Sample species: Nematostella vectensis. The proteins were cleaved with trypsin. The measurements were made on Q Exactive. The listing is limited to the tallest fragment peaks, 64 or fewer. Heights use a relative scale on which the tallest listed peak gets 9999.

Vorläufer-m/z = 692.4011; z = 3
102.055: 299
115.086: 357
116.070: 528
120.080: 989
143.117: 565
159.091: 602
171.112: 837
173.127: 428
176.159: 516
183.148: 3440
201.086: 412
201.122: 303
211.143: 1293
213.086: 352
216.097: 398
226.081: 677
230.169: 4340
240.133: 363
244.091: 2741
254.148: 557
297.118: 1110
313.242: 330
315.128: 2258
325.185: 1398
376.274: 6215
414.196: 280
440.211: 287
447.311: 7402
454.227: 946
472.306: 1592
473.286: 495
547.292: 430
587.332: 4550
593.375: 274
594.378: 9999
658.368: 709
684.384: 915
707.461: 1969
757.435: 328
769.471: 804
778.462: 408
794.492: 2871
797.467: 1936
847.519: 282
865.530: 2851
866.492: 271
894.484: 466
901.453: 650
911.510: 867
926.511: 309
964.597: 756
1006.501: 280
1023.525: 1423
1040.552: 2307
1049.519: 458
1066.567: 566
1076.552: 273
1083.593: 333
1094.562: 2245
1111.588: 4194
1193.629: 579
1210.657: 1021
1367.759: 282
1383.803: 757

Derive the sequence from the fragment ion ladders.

The neutral mass calculated from the precursor m/z 692.4011 and charge 3+ is 2074.181 Da.

y ions read from the C-terminal end; the starting point is water plus a proton (19.018):
y1 376.274: +357.256 = K(+229.16)
y2 447.311: +71.037 = A
y3 594.378: +147.067 = F
y4 707.461: +113.083 = L/I
y5 794.492: +87.031 = S
y6 865.530: +71.038 = A
y7 964.597: +99.067 = V
From the last y ion to the whole peptide (MH+): 1110.59 = a gap, left open

b ladder from the N-terminus, baseline proton = 1.007:
b2 472.306: +471.299 = a gap that fits K(+229.16) + N (order open)
b3 587.332: +115.026 = D
b4 684.384: +97.052 = P
b5 797.467: +113.083 = L/I
b6 911.510: +114.043 = N
b7 1040.552: +129.042 = E
b8 1111.588: +71.036 = A
b9 1210.657: +99.069 = V

From these steps alone: [471.299 Da]DPLNEAVASLFAK(tmt). L = Leu or Ile.

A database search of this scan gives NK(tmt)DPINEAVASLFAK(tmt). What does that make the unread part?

NK(tmt) weighs 471.301, for the gap of 471.299.
Whole peptide: calculated 2074.183 Da, measured 2074.181.

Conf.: 0.99
Labelled peaks: y1 at 376.27, y2 at 447.31, y3 at 594.38, y4 at 707.46, y5 at 794.49, y6 at 865.53, y7 at 964.60, b2 at 472.31, b3 at 587.33, b4 at 684.38, b5 at 797.47, b6 at 911.51, b7 at 1040.55, b8 at 1111.59, b9 at 1210.66, y6-H2O at 847.52, b6-NH3 at 894.48, b7-NH3 at 1023.53, b8-NH3 at 1094.56, b8-H2O²⁺ at 547.29, b9-NH3 at 1193.63, a5 at 769.47, a8 at 1083.59, int AV-CO at 143.12, int AV at 171.11, int SL-CO at 173.13, int PI-CO at 183.15, int EA at 201.09, int SL at 201.12, int PI at 211.14, int DP at 213.09, int NE-CO at 216.10, int NE-H2O at 226.08, int NE at 244.09, int NEA-H2O at 297.12, int NEA at 315.13, int PIN at 325.19, int NEAV at 414.20, int DPIN at 440.21, int PINE at 454.23, int K(tmt)D at 473.29, imm E at 102.06, imm F at 120.08, tag ion at 230.17